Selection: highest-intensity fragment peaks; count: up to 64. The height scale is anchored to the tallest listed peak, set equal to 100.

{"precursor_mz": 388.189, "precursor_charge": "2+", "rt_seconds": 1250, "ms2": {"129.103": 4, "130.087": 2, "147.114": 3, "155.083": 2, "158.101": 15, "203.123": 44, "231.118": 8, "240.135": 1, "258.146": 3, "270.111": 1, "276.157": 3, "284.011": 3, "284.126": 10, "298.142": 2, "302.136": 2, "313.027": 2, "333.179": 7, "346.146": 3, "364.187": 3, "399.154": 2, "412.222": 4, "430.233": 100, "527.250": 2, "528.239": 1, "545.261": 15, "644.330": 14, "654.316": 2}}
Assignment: MVDPGEK, confident
Explained intensity: 88%
From protein: ADP-ribose pyrophosphatase, mitochondrial (NUDT9, Q9BW91)
Location: 216-222
Precursor neutral mass: 774.363 Da
Residues whose order the peaks leave open: none
Fragment assignments:
  129.103 y1-H2O
  130.087 y1-NH3
  147.114 y1
  155.083 int(PG)
  203.123 a2
  231.118 b2
  258.146 y2-H2O
  270.111 int(DPG)
  276.157 y2
  284.126 int(PGE)
  333.179 y3
  346.146 b3
  399.154 int(DPGE)
  412.222 y4-H2O
  430.233 y4
  527.250 y5-H2O
  528.239 y5-NH3
  545.261 y5
  644.330 y6

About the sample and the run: Source species: Homo sapiens. Spectra were acquired by HCD fragmentation.